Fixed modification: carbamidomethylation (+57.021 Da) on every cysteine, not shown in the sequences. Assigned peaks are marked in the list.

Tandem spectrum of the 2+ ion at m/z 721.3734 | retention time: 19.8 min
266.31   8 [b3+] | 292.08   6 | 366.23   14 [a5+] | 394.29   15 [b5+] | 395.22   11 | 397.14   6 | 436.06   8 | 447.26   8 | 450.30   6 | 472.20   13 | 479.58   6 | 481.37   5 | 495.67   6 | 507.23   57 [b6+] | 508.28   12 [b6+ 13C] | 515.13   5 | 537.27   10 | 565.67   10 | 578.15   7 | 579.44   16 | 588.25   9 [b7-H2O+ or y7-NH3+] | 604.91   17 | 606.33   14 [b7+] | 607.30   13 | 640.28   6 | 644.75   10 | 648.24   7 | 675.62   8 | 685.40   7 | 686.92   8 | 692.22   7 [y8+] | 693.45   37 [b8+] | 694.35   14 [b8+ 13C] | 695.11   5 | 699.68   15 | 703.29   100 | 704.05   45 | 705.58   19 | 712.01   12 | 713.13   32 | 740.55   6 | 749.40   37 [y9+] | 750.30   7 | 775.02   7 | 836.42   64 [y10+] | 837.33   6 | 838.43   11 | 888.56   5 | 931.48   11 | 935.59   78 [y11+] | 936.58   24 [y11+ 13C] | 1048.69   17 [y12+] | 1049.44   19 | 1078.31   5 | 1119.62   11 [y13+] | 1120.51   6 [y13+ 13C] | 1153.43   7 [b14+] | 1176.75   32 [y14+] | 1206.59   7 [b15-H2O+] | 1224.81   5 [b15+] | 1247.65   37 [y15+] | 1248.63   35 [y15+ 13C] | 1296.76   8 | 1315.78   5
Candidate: GHAGAIVSGSSGTAAAK (0.99)
Modified residues: none | Formula: C59H100N20O22 | Theoretical neutral mass: 1440.7321 Da | Precursor mass error: +0.1 ppm | Intensity explained: 51% | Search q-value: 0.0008 | From protein: Succinate--CoA ligase [ADP-forming] subunit alpha (sucD, U1EX27) | Taxon: Cutibacterium granulosum | Peptide ends: one end was not made by the enzyme

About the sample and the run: Source species: Cutibacterium granulosum DSM 20700. Cleavage enzyme: trypsin. Instrument: Orbitrap Fusion Lumos (fragmentation by CID). MS2 resolution: low (0.5 m/z tolerance).